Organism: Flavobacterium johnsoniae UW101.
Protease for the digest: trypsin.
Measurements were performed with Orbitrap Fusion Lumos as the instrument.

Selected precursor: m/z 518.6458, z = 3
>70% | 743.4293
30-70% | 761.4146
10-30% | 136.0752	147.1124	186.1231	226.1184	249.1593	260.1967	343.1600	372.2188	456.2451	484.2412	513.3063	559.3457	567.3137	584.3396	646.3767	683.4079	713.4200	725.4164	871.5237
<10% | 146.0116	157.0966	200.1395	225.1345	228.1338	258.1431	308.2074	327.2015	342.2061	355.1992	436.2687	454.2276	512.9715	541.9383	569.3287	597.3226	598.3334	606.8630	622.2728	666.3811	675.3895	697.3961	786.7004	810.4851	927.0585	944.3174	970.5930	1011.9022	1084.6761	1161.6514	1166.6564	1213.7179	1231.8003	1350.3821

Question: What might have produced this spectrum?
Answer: KNVELVKPSGLELK
Conf.: high, 99%

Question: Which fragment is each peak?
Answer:
743.4293  y(7)
372.2188  y(7)^2
683.4079  b(6)
147.1124  y(1)
260.1967  y(2)
646.3767  y(6)
584.3396  b(5)
567.3137  b(5)-17
484.2412  int(PSGLE)
871.5237  y(8)
456.2451  int(NVEL)
713.4200  y(13)^2
725.4164  y(7)-18
559.3457  y(5)
226.1184  b(2)-17
343.1600  int(NVE)
970.5930  y(9)
666.3811  b(6)-17
606.8630  y(11)^2
454.2276  b(4)-17
436.2687  y(8)^2
597.3226  int(PSGLEL)
342.2061  b(6)^2
355.1992  int(PSGL)
512.9715  p-17^3
258.1431  int(SGL)
225.1345  b(2)-18

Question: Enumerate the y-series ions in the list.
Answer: y1, y2, y5, y6, y7, y8, y9, y11 and y13.